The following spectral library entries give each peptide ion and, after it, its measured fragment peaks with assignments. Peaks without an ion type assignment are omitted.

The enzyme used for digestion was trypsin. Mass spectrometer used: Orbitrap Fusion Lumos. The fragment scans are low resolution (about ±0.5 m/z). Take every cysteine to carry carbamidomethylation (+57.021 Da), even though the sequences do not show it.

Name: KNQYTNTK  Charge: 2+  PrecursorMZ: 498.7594
mz 868.4 abund 28.2 <y7>
mz 754.1 abund 58.2 <y6>
mz 749.3 abund 31.5 <b6>
mz 626.1 abund 19.9 <y5>
mz 517.2 abund 19.1 <b4-17>
mz 362.1 abund 51.5 <y3>
mz 353.2 abund 30.4 <b3-18>
mz 243.0 abund 14.7 <b2>
mz 129.1 abund 100.0 <y1-18>
Conf.: very strong

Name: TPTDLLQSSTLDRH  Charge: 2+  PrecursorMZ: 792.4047
mz 943.4 abund 65.8 <y8>
mz 815.4 abund 100.0 <y7>
mz 728.3 abund 38.3 <y6>
mz 641.1 abund 70.2 <y5 or b6>
mz 528.3 abund 51.5 <b5>
mz 510.2 abund 32.2 <b5-18>
mz 500.3 abund 32.1 <a5>
mz 427.1 abund 44.6 <y3>
mz 415.2 abund 99.6 <b4>
mz 397.1 abund 34.4 <b4-18>
mz 312.2 abund 70.2 <y2>
mz 199.2 abund 40.0 <b2>
mz 171.2 abund 62.7 <a2>
mz 110.1 abund 37.8 <imm H>
Conf.: very strong

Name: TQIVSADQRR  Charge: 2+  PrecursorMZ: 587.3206
mz 732.5 abund 16.5 <y6>
mz 715.2 abund 31.3 <b7>
mz 578.3 abund 24.1 <p-18^2>
mz 472.9 abund 24.5 <y8^2>
mz 459.2 abund 22.4 <y3>
mz 441.2 abund 45.3 <y3-18>
mz 343.2 abund 20.0 <b3>
mz 331.2 abund 77.4 <y2>
mz 230.2 abund 100.0 <b2>
mz 175.1 abund 56.5 <y1>
Conf.: very strong